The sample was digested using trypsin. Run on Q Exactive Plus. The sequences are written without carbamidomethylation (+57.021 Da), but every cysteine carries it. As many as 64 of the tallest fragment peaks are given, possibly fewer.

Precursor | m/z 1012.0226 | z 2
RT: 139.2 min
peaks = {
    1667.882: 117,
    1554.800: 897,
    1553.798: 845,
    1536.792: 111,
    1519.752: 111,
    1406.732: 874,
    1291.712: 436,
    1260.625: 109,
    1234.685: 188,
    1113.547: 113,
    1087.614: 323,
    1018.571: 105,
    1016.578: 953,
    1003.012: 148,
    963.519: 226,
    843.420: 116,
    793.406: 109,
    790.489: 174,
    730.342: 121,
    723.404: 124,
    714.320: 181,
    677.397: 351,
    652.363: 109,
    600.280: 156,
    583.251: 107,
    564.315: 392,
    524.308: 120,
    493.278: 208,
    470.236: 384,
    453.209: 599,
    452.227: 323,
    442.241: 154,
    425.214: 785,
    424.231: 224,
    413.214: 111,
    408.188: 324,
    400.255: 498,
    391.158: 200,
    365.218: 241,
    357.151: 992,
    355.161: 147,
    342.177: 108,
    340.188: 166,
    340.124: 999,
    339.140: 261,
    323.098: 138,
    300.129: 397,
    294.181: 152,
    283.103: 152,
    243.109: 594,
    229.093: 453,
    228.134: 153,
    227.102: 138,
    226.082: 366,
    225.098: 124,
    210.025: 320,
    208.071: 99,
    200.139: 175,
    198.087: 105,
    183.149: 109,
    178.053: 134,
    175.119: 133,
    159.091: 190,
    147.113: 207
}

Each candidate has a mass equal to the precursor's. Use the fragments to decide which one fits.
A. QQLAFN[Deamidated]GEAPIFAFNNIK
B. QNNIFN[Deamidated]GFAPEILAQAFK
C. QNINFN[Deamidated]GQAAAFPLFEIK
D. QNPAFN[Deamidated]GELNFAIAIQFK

Selected: B, QNNIFN[Deamidated]GFAPEILAQAFK.

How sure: 99%
Assignments:
147.113 y1
294.181 y2
365.218 y3
493.278 y4
564.315 y5
677.397 y6
790.489 y7
1016.578 y9
1087.614 y10
1234.685 y11
1291.712 y12
1406.732 y13
1553.798 y14
243.109 b2
357.151 b3
470.236 b4
225.098 b2-H2O
226.082 b2-NH3
339.140 b3-H2O
340.124 b3-NH3
452.227 b4-H2O
453.209 b4-NH3
600.280 b5-NH3
714.320 b6-H2O
442.241 a4
1003.012 p-H2O^2
200.139 internal NI-CO
227.102 internal PE
228.134 internal NI
229.093 internal NN
340.188 internal PEI
342.177 internal NNI
524.308 internal PEILA
652.363 internal PEILAQ
1554.800 y14+i